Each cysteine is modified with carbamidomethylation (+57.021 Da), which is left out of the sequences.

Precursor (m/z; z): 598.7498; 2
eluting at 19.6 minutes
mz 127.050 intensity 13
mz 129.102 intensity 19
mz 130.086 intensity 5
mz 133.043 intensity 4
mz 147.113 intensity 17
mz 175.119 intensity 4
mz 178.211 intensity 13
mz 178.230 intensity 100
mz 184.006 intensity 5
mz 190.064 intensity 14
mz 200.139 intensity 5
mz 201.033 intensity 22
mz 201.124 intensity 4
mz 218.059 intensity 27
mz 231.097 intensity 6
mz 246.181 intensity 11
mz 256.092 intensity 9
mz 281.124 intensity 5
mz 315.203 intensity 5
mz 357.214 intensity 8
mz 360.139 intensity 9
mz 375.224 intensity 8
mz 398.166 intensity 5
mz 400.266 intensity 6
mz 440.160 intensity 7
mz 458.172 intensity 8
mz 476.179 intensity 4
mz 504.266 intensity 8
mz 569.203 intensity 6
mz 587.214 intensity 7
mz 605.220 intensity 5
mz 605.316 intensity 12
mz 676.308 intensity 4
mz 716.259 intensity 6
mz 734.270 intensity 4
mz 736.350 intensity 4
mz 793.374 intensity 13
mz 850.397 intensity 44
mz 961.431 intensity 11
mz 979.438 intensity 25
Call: GCEGGMTEEVK
How sure: high, 99%
Formula: C46H77N13O20S2 | Error: +0.1 ppm | Matched intensity: 50% | Backbone bonds with an ion: 9 of 10 | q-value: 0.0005 | Neutral mass: 1195.485 Da | Order taken from the database: G1-C2
Assigned peaks:
147.11	y1
246.18	y2
375.22	y3
504.27	y4
605.32	y5
736.35	y6
793.37	y7
850.40	y8
979.44	y9
218.06	b2
129.10	y1-H2O
130.09	y1-NH3
357.21	y3-H2O
961.43	y9-H2O
190.06	a2
231.10	int(TE)
360.14	int(TEE)
133.04	C(cam) immonium

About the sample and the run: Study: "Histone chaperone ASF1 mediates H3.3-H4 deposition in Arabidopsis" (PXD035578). Species sampled: Arabidopsis thaliana. The sample: strain: Col-0; method: IP-MS, 140 min gradient, Orbitrap. The digesting enzyme was trypsin. Fragmented by HCD.